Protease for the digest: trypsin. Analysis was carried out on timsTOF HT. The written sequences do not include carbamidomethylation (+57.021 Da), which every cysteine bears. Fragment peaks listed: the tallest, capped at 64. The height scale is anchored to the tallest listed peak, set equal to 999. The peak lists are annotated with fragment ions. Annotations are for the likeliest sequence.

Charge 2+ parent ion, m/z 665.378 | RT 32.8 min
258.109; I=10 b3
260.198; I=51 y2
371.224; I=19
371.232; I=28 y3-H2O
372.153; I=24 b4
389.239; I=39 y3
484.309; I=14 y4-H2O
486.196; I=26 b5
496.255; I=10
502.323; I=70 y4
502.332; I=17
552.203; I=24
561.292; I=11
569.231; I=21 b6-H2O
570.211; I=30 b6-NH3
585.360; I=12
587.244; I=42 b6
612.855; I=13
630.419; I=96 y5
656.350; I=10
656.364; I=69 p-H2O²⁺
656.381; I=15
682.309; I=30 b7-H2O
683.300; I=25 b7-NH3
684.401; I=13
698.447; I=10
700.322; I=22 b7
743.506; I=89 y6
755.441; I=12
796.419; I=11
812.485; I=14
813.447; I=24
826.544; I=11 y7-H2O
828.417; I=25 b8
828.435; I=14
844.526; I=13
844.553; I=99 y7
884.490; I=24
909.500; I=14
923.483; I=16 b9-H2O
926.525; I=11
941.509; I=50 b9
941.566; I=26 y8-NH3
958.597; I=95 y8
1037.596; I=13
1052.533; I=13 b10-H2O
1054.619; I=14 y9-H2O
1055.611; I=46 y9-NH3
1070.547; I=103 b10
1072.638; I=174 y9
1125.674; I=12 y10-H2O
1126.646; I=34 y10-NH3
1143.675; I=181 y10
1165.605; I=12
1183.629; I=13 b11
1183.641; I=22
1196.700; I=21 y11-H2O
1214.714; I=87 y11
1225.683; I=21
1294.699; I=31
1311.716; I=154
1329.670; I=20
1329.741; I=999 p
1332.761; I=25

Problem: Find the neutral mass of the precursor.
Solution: The value is 1328.741 Da, the product of (m/z − 1.00728) and 2.

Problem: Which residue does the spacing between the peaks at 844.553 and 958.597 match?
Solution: For a gap of 114.044, the match is asparagine (N), with residue mass 114.043.

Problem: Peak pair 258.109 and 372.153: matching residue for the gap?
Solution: The spacing of 114.044 matches asparagine (N), whose residue mass is 114.043.

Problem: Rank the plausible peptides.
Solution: DAANNTLKIEIK (confident, 99%)

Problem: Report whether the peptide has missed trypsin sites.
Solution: Missed sites: 1, after K8.

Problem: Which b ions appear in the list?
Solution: b3, b4, b5, b6, b7, b8, b9, b10 and b11.

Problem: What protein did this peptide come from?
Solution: Streptolysin O (D1632_04100, A0A3M7LEK3), residues 521 to 532.